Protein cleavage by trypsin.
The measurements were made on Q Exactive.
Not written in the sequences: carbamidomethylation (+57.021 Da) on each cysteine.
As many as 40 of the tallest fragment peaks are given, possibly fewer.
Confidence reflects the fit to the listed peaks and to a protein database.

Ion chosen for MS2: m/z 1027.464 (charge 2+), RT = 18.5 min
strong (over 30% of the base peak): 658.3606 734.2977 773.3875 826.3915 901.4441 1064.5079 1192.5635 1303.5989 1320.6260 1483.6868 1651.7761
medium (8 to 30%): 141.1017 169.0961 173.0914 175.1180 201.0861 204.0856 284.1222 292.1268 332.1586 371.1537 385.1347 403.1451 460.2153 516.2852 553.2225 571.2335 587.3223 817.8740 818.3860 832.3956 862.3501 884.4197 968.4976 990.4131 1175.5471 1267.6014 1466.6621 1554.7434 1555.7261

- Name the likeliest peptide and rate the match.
  1) AESDPAYQQYQDAANNLR: 0.99

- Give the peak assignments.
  {"y1": 175.12, "y4": 516.29, "y5": 587.32, "y6": 658.36, "y7": 773.39, "y8": 901.44, "y9": 1064.51, "y10": 1192.56, "y11": 1320.63, "y12": 1483.69, "y14": 1651.78, "y14²⁺": 826.39, "b2": 201.09, "b4": 403.15, "b6": 571.23, "b7": 734.30, "b8": 862.35, "b9": 990.41, "y8-NH3": 884.42, "y10-NH3": 1175.55, "y11-NH3": 1303.60, "y12-NH3": 1466.66, "y14-NH3²⁺": 817.87, "b4-H2O": 385.13, "b6-H2O": 553.22, "a2": 173.09, "int PA-CO": 141.10, "int PA": 169.10, "int DPA": 284.12, "int YQ": 292.13, "int PAY": 332.16, "int SDPA": 371.15, "int PAYQ": 460.22}

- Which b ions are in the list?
  b2, b4, b6, b7, b8 and b9.